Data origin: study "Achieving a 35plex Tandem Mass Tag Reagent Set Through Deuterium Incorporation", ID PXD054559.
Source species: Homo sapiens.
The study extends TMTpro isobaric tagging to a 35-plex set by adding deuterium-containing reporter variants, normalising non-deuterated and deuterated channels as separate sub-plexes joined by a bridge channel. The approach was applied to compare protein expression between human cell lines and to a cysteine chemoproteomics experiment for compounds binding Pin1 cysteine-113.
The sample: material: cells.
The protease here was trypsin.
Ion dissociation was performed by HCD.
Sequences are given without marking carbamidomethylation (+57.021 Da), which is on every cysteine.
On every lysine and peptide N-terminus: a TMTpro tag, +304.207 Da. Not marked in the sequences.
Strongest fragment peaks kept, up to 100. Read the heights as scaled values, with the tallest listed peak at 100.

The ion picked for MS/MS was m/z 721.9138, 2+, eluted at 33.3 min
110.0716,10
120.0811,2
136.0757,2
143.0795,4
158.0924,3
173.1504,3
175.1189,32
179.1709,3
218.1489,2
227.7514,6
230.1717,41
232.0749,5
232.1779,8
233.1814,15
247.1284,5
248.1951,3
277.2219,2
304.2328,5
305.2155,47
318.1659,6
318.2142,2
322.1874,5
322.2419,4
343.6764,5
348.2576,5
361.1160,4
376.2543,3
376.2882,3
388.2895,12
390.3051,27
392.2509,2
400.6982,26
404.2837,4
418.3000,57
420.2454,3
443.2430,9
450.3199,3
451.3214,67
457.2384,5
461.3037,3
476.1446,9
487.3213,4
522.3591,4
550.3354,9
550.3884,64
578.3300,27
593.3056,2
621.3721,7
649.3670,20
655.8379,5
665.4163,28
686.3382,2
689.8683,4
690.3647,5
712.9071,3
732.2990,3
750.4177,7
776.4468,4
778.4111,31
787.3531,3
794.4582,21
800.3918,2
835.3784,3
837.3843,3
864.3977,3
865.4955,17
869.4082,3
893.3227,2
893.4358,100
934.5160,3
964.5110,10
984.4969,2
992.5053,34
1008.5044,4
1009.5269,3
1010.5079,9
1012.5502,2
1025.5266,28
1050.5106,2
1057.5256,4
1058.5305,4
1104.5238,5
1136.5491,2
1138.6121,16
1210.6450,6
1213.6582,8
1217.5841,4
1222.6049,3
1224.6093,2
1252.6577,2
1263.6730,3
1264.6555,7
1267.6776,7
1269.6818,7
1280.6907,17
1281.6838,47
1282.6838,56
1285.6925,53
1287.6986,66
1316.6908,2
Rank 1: LCAEDVK (prob. 99%)
Modifications: only the fixed ones
Calculated monoisotopic mass: 1441.8096 Da
Source protein: DNA-directed RNA polymerase III subunit RPC5 (POLR3E, Q9NVU0)
Residues: 377-383
Taxon: Homo sapiens
Stretches of unproven order: none
Ions assigned: 893.4358 b5 | 451.3214 y1 | 550.3884 y2 | 418.3000 b1 | 305.2155 cleaved tag | 992.5053 b6 | 778.4111 b4 | 1025.5266 y6 | 665.4163 y3 | 578.3300 b2 | 390.3051 a1 | 794.4582 y4 | 649.3670 b3 | 865.4955 y5 | 964.5110 a6 | 550.3354 a2 | 476.1446 int CAED | 621.3721 a3 | 750.4177 a4 | 232.0749 int CA | 361.1160 int CAE | 776.4468 y4-18 | 1008.5044 y6-17 | 712.9071 p-18(2+)